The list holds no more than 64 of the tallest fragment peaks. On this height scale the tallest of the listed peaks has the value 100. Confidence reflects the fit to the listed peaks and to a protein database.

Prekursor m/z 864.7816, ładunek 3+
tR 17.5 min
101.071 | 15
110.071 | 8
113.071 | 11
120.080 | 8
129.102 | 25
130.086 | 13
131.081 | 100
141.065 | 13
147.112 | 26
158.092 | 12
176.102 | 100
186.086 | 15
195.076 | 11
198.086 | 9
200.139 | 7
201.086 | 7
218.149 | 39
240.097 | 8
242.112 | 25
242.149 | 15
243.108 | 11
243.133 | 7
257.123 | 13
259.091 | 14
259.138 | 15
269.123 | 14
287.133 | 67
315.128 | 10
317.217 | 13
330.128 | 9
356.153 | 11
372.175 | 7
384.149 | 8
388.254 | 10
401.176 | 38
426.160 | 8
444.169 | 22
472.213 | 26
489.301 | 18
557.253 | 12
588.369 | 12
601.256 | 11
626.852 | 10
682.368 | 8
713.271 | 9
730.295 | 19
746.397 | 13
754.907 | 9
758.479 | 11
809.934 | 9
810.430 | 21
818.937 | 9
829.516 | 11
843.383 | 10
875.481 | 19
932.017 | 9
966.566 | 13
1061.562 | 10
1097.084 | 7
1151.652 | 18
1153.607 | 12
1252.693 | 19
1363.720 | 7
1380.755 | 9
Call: (cam)-TQNAEEIIQQQTGGAHAAVVTAVAK - 0.75
Matched peaks: 101.071 [Q immonium], 110.071 [H immonium], 129.102 [y1-H2O], 130.086 [y1-NH3], 131.081 [a1], 147.112 [y1], 158.092 [NA-CO internal], 186.086 [NA internal], 200.139 [y2-H2O], 201.086 [AE internal], 218.149 [y2], 242.149 [IQ internal], 243.108 [QN internal], 243.133 [EI internal], 257.123 [QQ internal], 259.091 [EE internal], 259.138 [a2], 269.123 [b2-H2O], 287.133 [b2], 315.128 [NAE internal], 317.217 [y3], 330.128 [AEE internal], 372.175 [EEI internal], 384.149 [b3-NH3], 388.254 [y4], 401.176 [b3], 444.169 [NAEE internal], 472.213 [b4], 489.301 [y5], 588.369 [y6], 601.256 [b5], 626.852 [y14^2+], 682.368 [y15-NH3^2+], 713.271 [b6-NH3], 730.295 [b6], 746.397 [y16-NH3^2+], 754.907 [y16^2+], 758.479 [y8], 809.934 [y17-H2O^2+], 810.430 [y17-NH3^2+], 818.937 [y17^2+], 829.516 [y9], 843.383 [b7], 875.481 [y18^2+], 932.017 [y19^2+], 966.566 [y10], 1151.652 [y13], 1153.607 [y23^2+], 1252.693 [y14], 1363.720 [y15-NH3], 1380.755 [y15]

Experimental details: Proteins were cut into peptides with trypsin. Fragmentation by HCD; spectra measured on Q Exactive HF.